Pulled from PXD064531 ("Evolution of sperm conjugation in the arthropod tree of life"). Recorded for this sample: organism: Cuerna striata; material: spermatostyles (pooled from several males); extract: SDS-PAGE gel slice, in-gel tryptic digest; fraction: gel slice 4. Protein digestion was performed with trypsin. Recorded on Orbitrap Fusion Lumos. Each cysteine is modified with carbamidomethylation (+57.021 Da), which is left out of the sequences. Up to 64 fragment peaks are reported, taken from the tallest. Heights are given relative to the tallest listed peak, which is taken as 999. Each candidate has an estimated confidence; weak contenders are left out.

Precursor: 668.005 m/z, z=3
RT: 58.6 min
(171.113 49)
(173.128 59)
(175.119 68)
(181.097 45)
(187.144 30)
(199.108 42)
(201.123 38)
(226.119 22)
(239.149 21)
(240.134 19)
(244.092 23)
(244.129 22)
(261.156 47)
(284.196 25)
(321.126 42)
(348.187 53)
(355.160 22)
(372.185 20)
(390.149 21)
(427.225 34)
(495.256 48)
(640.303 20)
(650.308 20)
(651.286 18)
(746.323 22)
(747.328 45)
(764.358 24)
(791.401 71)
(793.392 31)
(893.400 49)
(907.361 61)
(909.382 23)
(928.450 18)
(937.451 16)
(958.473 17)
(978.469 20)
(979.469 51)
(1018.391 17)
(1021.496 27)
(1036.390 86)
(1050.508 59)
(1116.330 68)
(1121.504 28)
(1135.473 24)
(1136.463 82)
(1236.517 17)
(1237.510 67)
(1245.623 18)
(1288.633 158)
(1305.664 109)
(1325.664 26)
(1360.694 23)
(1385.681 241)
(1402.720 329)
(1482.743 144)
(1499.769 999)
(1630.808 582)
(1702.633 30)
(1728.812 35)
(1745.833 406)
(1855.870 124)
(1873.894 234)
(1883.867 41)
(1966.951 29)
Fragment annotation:
y1	175.119
y6	791.401
y11	1305.664
y12	1402.720
y13	1499.769
y14	1630.808
y15	1745.833
y16	1873.894
y16 2+	937.451
b3	372.185
y11-NH3	1288.633
y12-NH3	1385.681
y13-NH3	1482.743
y15-NH3	1728.812
y16-H2O	1855.870
y16-H2O 2+	928.450
b2-H2O	239.149
b2-NH3	240.134
b3-NH3	355.160
int(QD)	244.092
Possible identities:
* KQDMPPPGGFRPINYER 99%
Mods: none
Chemical formula: C89H136N26O25S
Monoisotopic mass: 2000.9891 Da
Intensity explained: 69%
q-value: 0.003
Protein match: NADH dehydrogenase [ubiquinone] 1 alpha subcomplex subunit 13 (g.11480, A0A1B6GM73)
Location: 7-23
Measured neutral mass: 2000.993 Da